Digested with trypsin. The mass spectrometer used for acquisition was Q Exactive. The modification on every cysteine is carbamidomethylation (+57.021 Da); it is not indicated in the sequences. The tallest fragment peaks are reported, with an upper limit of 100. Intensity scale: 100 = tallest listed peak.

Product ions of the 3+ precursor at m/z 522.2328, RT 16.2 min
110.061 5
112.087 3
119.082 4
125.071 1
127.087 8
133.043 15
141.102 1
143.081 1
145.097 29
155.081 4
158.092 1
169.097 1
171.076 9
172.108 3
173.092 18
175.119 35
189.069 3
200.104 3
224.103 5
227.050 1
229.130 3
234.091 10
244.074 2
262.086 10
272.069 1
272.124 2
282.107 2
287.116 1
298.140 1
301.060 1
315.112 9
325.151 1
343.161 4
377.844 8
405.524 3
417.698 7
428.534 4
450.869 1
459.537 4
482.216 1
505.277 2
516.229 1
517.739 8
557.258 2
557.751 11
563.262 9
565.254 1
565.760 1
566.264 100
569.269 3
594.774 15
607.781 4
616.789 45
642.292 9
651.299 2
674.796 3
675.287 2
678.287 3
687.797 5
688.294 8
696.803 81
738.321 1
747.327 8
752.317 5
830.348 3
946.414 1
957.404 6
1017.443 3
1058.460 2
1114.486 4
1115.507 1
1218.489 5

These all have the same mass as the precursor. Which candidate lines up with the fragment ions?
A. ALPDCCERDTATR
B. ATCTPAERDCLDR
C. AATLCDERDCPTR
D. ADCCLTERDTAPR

ATCTPAERDCLDR, labeled B. b and y ions matched: 3 for A, 11 for B, 3 for C and 3 for D.

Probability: 0.99
Peak labels: 566.264 y9 2+, 696.803 y11 2+, 616.789 y10 2+, 175.119 y1, 145.097 a2, 173.092 b2, 133.043 Imm-C(cam), 557.751 y9-NH3 2+, 234.091 internal-TC-CO, 262.086 internal-TC, 563.262 y4, 315.112 b3-H2O, 747.327 y12 2+, 688.294 y11-NH3 2+, 517.739 y8 2+, 417.698 y6 2+, 687.797 y11-H2O 2+, 1114.486 y9-NH3, 155.081 b2-H2O, 607.781 y10-H2O 2+, 112.087 Imm-R-NH3, 569.269 internal-PAERD, 1017.443 y8-NH3, 678.287 y5, 244.074 internal-TC-H2O, 557.258 y9-H2O 2+, 738.321 y12-H2O 2+, 141.102 internal-PA-CO, 158.092 y1-NH3, 298.140 internal-PAE, 516.229 parent-H2O 3+, 169.097 internal-PA, 482.216 y7 2+